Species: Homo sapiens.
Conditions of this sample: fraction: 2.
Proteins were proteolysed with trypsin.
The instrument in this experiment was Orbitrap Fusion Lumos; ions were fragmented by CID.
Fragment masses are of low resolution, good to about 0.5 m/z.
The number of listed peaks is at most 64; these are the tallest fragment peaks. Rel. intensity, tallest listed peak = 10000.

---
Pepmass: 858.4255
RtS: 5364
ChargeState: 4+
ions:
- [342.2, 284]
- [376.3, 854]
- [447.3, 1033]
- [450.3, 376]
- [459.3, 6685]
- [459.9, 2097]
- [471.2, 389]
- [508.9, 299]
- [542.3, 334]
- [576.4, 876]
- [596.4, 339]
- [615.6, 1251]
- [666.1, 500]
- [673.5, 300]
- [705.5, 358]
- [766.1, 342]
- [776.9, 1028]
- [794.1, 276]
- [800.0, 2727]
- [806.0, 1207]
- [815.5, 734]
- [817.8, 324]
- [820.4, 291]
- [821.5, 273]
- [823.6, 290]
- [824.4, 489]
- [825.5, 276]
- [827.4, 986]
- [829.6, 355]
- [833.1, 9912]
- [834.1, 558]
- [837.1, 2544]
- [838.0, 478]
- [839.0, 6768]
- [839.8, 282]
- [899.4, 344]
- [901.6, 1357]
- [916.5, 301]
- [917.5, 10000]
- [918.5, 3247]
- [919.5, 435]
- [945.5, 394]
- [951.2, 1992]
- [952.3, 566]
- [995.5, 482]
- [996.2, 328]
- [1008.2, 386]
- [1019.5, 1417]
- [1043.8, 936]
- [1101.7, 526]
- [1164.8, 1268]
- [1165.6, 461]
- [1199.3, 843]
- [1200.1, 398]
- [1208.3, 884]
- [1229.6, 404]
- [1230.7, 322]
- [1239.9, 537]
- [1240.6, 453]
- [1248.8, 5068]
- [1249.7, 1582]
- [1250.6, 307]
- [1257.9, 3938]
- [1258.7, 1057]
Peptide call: [TMT6plex]-QEEESLGQVTDQVEVNAQNSVPDEEAK[TMT6plex]
How sure: 90%
Calculated mass: 3429.6789 Da
Error: -1.8 ppm
Bonds covered: 15 of 26
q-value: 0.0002
From protein: Caldesmon (CALD1, Q05682)
Protein positions: 54-80
Protein's organism: Homo sapiens
Peaks accounted for:
376.3: y1
447.3: y2
459.3: a2
508.9: y7++
576.4: y3
615.6: b9++
673.5: y10++
705.5: y4
766.1: y12++
820.4: y5
837.1: b13++
899.4: y6-H2O
901.6: b14++
917.5: y6
918.5: y6 M+1
945.5: b6
951.2: b15++
1008.2: b16++
1043.8: b17++
1101.7: y18++
1164.8: b19++
1199.3: b20-H2O++
1208.3: b20++
1229.6: b9
1230.7: b9 M+1
1248.8: b21-H2O++
1257.9: b21++